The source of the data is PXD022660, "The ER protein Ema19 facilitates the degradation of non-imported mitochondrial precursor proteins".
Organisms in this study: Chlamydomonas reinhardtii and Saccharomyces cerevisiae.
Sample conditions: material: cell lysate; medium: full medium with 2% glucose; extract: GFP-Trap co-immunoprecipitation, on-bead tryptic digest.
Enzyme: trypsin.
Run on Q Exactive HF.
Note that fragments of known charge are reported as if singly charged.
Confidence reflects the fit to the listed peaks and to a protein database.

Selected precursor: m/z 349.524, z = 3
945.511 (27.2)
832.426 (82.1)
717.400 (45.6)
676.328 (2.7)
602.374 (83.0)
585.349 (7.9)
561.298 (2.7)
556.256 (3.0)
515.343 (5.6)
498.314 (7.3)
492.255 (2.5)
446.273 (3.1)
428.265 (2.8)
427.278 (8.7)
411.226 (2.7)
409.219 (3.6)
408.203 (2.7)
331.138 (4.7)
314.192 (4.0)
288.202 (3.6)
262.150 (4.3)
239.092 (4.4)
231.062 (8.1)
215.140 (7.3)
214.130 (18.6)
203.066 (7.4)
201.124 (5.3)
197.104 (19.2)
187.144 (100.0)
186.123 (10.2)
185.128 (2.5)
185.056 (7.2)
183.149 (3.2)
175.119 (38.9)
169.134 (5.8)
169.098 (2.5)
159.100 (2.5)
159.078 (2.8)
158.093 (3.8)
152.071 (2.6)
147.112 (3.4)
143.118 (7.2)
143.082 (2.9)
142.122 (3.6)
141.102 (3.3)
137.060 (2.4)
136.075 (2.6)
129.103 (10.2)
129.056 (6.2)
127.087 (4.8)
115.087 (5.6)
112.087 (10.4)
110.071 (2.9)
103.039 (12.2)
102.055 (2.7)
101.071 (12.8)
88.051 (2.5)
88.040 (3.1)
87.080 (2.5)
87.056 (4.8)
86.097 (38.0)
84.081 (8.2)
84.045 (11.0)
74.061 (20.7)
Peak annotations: 175.119 is y1+ +R | 515.343 is y4+ +AIR | 602.374 is y5+ +S | 717.400 is y6+ +D | 832.426 is y7+ +D | 945.511 is y8+ +L | 215.140 is b2+ +TL | 158.093 is y1-NH3+ | 314.192 is y2-NH3+ | 427.278 is y3-NH3+ | 498.314 is y4-NH3+ | 585.349 is y5-NH3+ | 408.203 is y7-NH3++ | 74.061 is a1+ | 187.144 is a2+ | 159.078 is internal SA | 185.056 is internal DS-H2O | 185.128 is internal AI | 203.066 is internal DS | 231.062 is internal DD | 428.265 is internal SAIR | 86.097 is imm(L/I) | 88.040 is imm(D) | 112.087 is imm(R-NH3)
Suggested sequence: TLDDSAIRR - 99%
Elemental formula: C42H75N15O16
Bonds covered: 6 of 8
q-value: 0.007
Measured neutral mass: 1045.550 Da
Order not fixed by the main ion series: A6-R8